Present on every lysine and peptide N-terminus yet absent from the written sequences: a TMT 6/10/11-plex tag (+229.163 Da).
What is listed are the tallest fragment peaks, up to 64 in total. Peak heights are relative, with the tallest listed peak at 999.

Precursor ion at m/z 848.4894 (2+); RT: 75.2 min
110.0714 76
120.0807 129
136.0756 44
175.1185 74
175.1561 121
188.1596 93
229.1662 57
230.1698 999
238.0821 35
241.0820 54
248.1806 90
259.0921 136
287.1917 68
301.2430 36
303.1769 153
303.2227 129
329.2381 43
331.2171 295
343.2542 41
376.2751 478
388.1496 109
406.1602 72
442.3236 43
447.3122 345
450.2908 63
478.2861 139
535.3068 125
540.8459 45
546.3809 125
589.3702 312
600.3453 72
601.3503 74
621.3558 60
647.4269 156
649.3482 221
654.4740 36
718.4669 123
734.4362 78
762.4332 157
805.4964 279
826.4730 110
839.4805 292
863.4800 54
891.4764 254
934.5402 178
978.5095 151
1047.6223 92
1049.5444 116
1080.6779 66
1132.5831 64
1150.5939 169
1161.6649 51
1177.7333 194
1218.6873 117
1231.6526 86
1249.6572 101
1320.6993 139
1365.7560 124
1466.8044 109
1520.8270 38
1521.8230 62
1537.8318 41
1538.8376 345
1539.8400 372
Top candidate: TFGNLESATVAK [secure]
Chemical formula: C70[13C]8H128N16[15N]2O23; Precursor mass error: +2.0 ppm; Cleavages seen: 11 of 11; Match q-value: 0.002; Source protein: RNA-binding protein, putative (PF3D7_1360900.1, C0H5J5)
Matched peaks: whole tag at 230.1698 | y(1) at 376.2751 | y(2) at 447.3122 | b(1) at 331.2171 | parent-H2O^2+ at 839.4805 | y(6) at 805.4964 | b(6) at 891.4764 | b(4) at 649.3482 | y(7) at 934.5402 | b(9) at 1150.5939 | b(5) at 762.4332 | y(4) at 647.4269 | b(7) at 978.5095 | b(11) at 1320.6993 | b(2) at 478.2861 | a(1) at 303.2227 | F immonium at 120.0807 | y(3) at 546.3809 | b(3) at 535.3068 | y(11) at 1365.7560 | y(5) at 718.4669 | y(10) at 1218.6873 | b(8) at 1049.5444 | b(10) at 1249.6572 | y(8) at 1047.6223 | b(10)-H2O at 1231.6526 | a(5) at 734.4362 | b(9)-H2O at 1132.5831 | a(2) at 450.2908 | a(4) at 621.3558 | a(6) at 863.4800 | y(9) at 1161.6649

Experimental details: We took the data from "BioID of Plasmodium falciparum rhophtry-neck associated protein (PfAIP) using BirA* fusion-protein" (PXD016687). This one is from Plasmodium falciparum. Sample conditions: material: schizont-infected erythrocytes; genotype: PfAIP-2xFKBP-GFP with mCherry-FRB-BirA* ligase; extract: streptavidin enrichment of biotinylated proteins; method: TMT labelling, nanoLC-MS/MS Q Exactive Plus, positive DDA; mixed samples: rapalog-treated and untreated. Cleavage enzyme: trypsin.